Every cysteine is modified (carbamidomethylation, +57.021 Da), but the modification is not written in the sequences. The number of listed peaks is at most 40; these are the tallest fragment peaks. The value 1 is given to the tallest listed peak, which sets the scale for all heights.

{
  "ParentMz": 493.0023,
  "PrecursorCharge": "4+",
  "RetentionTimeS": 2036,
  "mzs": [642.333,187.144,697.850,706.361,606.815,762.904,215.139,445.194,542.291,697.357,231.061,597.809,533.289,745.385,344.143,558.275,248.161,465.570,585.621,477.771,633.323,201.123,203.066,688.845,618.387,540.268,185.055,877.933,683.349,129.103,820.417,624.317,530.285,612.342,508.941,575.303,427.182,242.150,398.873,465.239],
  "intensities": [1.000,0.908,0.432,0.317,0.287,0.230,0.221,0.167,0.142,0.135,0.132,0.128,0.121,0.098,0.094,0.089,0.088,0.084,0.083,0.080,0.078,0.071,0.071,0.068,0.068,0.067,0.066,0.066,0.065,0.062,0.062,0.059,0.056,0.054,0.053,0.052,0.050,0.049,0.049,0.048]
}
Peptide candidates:
1) TLDDLQAEEDKVNHLTK (0.99)
Formula: C83H137N23O32 | Theoretical neutral mass: 1967.9800 Da | Error: +0.0 ppm | Cleavages seen: 10 of 16 | Measured neutral mass: 1967.980 Da | Order taken from the database: T1-L2, D10-V12, N13-L15, T16-K17
Annotated peaks: 248.161 [y2+ +TK] | 612.342 [y5+ +NHL] | 477.771 [y8++ +DKV] | 542.291 [y9++ +E] | 606.815 [y10++ +E] | 642.333 [y11++ +A] | 706.361 [y12++ +Q] | 762.904 [y13++ +L] | 508.941 [y13+++] | 820.417 [y14++ +D] | 877.933 [y15++ +D] | 585.621 [y15+++] | 215.139 [b2+ +TL] | 445.194 [b4+ +DD] | 558.275 [b5+ +L] | 129.103 [y1-H2O+] | 533.289 [y9-H2O++] | 597.809 [y10-H2O++] | 633.323 [y11-H2O++] | 697.357 [y12-H2O++] | 697.850 [y12-NH3++] | 427.182 [b4-H2O+] | 540.268 [b5-H2O+] | 187.144 [a2+] | 530.285 [a5+] | 203.066 [int(DD-CO)] | 231.061 [int(DD)] | 242.150 [int(LQ)] | 344.143 [int(LDD)]

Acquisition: Fragmented by HCD. Material: synthetic peptides.